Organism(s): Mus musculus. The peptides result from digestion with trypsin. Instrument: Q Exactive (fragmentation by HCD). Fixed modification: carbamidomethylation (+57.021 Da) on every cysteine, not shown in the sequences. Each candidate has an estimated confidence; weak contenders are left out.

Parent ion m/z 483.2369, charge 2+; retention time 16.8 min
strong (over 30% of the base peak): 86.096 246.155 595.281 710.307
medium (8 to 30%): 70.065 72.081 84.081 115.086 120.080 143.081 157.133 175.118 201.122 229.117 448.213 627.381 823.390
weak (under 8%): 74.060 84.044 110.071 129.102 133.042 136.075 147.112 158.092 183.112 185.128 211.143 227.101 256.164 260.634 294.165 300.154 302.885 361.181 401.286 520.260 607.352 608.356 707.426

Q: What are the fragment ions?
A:
86.096  immonium L/I
115.086  a2
120.080  immonium F
143.081  b2
157.133  internal AL-CO
158.092  y1-NH3
175.118  y1
185.128  internal AL
201.122  internal LD-CO
229.117  internal LD
246.155  y2
256.164  b3
300.154  internal ALD
361.181  y3
448.213  y4
595.281  y5
710.307  y6
823.390  y7

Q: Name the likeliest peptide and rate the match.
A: {"AALDFSDAR": "99%"}

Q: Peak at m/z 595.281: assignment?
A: The peak at m/z 595.281 belongs to y5, i.e. the last 5 residues (FSDAR), charge 1+.